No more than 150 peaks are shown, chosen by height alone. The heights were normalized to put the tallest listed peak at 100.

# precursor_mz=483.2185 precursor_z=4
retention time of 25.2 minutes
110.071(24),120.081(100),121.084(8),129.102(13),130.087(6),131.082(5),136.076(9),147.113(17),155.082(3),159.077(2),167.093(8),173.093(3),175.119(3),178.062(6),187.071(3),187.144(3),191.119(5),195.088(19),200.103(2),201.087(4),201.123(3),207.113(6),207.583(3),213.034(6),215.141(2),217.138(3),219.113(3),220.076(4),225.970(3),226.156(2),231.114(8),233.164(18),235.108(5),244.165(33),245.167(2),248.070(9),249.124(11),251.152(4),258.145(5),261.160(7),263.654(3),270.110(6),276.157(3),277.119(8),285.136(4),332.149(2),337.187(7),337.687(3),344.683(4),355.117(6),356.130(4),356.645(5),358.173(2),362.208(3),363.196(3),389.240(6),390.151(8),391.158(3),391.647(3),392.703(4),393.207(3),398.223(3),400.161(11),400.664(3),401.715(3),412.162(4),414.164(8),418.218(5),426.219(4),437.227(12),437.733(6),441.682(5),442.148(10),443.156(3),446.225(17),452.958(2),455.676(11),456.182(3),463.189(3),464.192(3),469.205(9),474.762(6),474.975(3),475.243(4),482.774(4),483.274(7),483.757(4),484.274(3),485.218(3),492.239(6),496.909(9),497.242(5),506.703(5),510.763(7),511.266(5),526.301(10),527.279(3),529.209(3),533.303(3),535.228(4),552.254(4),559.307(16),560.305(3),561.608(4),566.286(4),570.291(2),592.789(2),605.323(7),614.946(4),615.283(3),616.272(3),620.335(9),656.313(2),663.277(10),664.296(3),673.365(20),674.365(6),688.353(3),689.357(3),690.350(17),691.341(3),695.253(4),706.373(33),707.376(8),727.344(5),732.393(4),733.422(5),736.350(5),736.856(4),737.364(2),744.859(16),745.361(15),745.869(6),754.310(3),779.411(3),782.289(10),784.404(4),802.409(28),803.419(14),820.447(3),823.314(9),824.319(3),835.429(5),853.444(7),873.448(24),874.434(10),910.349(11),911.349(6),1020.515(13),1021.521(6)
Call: SC[Carbamidomethyl]GHPGDAQFAEFHLEK - high, 99%
PTMs: carbamidomethylation on C2 | Chemical formula: C84H120N24O27S | Calculated monoisotopic mass: 1928.8475 Da | Precursor mass error: -1.4 ppm | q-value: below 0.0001 | Neutral mass: 1928.845 Da
Peak annotations: 110.071 = immonium H, 120.081 = immonium F, 121.084 = immonium F isotope, 129.102 = y(1)-H2O, 130.087 = y(1)-NH3, 147.113 = y(1), 155.082 = internal PG, 159.077 = internal DA-CO, 167.093 = internal GH-CO, 173.093 = internal AE-CO, 187.071 = internal DA, 191.119 = internal FA-CO, 195.088 = internal GH, 200.103 = internal AQ, 201.087 = internal AE, 219.113 = internal FA, 220.076 = a(2), 248.070 = b(2), 249.124 = internal EF-CO, 251.152 = internal HL, 258.145 = y(2)-H2O, 263.654 = y(4)²⁺, 270.110 = internal PGD, 276.157 = y(2), 277.119 = internal EF, 285.136 = internal FH, 337.187 = y(5)²⁺, 337.687 = y(5)²⁺ isotope, 355.117 = internal C[Carbamidomethyl]GH, 356.130 = b(7)²⁺, 389.240 = y(3), 391.647 = b(8)²⁺, 392.703 = y(6)-H2O²⁺, 393.207 = y(6)-H2O²⁺ isotope, 437.227 = y(7)²⁺, 437.733 = y(7)²⁺ isotope, 442.148 = b(4), 455.676 = b(9)²⁺, 456.182 = b(9)²⁺ isotope, 469.205 = internal PGDAQ, 485.218 = internal AEFH, 496.909 = y(13)³⁺, 497.242 = y(13)³⁺ isotope, 510.763 = y(8)²⁺, 511.266 = y(8)²⁺ isotope, 526.301 = y(4), 529.209 = b(10)²⁺, 561.608 = y(15)³⁺, 614.946 = y(16)³⁺, 615.283 = y(16)³⁺ isotope, 616.272 = internal PGDAQF, 673.365 = y(5), 674.365 = y(5) isotope, 736.350 = y(13)-NH3²⁺, 736.856 = y(13)-NH3²⁺ isotope, 737.364 = y(13)-NH3²⁺ 2nd isotope, 744.859 = y(13)²⁺, 745.361 = y(13)²⁺ isotope, 745.869 = y(13)²⁺ 2nd isotope, 782.289 = b(8), 784.404 = y(6)-H2O, 802.409 = y(6), 803.419 = y(6) isotope, 873.448 = y(7), 910.349 = b(9), 911.349 = b(9) isotope, 1020.515 = y(8), 1021.521 = y(8) isotope

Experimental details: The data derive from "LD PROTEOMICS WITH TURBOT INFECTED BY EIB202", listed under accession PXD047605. Sample source (organism): Scophthalmus maximus. Recorded for this sample: material: liver lipid droplets; time: 48 hours post-injection; treatment: PBS injection (control). Digestion enzyme: trypsin. Instrument = Q Exactive HF; fragmentation = HCD.